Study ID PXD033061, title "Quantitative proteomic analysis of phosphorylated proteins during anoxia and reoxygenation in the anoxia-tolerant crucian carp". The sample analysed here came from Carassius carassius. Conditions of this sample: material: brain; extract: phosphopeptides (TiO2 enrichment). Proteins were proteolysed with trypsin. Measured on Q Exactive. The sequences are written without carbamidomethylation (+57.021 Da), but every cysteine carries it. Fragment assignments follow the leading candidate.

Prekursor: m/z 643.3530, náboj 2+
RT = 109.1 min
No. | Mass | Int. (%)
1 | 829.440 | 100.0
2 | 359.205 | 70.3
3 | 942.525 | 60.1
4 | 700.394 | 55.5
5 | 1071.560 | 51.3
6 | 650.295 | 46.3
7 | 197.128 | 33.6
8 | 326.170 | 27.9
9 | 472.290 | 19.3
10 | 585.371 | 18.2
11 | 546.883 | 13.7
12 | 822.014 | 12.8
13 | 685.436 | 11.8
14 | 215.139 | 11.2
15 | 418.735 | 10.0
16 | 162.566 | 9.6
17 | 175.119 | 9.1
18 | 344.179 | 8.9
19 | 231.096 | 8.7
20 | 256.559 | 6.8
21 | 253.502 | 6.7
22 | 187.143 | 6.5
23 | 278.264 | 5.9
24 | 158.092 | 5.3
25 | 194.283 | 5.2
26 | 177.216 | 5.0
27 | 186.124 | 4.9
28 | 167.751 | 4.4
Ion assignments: {"175.12": "y1", "359.21": "y3", "472.29": "y4", "585.37": "y5", "700.39": "y6", "829.44": "y7", "942.53": "y8", "1071.56": "y9", "215.14": "b2", "344.18": "b3", "158.09": "y1-NH3", "197.13": "b2-H2O", "326.17": "b3-H2O", "187.14": "a2", "231.10": "TE internal"}
Candidate: LTELEDLLPSR
Certainty: very strong, 99%
Elemental formula: C56H96N14O20; Monoisotopic mass: 1284.6925 Da; Intensity explained: 77%; Backbone bonds with an ion: 8 of 10; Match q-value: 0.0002; Neutral mass: 1284.691 Da; Order not shown by the fragments: L1-T2, P9-S10